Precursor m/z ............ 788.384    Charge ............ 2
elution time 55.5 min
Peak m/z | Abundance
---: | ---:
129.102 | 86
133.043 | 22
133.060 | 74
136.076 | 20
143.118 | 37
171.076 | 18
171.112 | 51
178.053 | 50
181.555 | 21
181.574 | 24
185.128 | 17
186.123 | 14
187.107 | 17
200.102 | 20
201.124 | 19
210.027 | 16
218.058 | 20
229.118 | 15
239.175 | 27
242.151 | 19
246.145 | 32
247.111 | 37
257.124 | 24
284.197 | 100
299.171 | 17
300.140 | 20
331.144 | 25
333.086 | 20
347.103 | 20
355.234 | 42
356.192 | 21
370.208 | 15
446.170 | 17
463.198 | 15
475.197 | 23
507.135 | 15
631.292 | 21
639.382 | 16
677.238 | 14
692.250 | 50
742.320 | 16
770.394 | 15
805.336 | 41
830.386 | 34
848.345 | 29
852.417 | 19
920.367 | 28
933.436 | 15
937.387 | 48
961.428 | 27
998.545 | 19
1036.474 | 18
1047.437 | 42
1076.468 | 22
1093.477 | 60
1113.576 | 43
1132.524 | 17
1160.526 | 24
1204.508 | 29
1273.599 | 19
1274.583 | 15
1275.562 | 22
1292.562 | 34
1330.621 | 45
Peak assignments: y1 = 133.060; y2 = 246.145; y4 = 463.198; y8 = 937.387; y10 = 1093.477; y12 = 1292.562; b2 = 171.112; b3 = 284.197; b4 = 355.234; b7 = 639.382; b10 = 998.545; b11 = 1113.576; b12 = 1273.599; b13 = 1330.621; y2-NH3 = 229.118; y4-NH3 = 446.170; y8-NH3 = 920.367; y11-NH3 = 1204.508; y12-NH3 = 1275.562; a2 = 143.118; internal-IA = 185.128; internal-AQ = 200.102; internal-C[+57.0215]G = 218.058; internal-AQG = 257.124; internal-C[+57.0215]GL = 331.144; internal-DC[+57.0215]G = 333.086; internal-C[+57.0215]AD = 347.103; internal-AQGV = 356.192; internal-IAQG = 370.208; internal-KC[+57.0215]AD = 475.197; internal-C[+57.0215]ADC[+57.0215] = 507.135; imm. C(cam) = 133.043
Possible identities:
1) GLIAQGVKC[+57.0215]ADC[+57.0215]GLN - high
PTMs: carbamidomethylation on C9 and carbamidomethylation on C12
Molecular formula: C64H110N20O22S2
Calculated mass: 1574.7545 Da
Share of listed intensity explained: 54%
Bonds covered: 10 of 14
From protein: N-chimaerin (CHN1, P15882)
Residues: 228-242
Species: Homo sapiens
Precursor neutral mass: 1574.753 Da
Peptide ends: one end was not made by the enzyme

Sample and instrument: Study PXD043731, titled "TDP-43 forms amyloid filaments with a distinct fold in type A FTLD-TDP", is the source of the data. The sample was taken from Homo sapiens. Digest: chymotrypsin. The instrument in this experiment was Orbitrap Eclipse; ions were fragmented by HCD.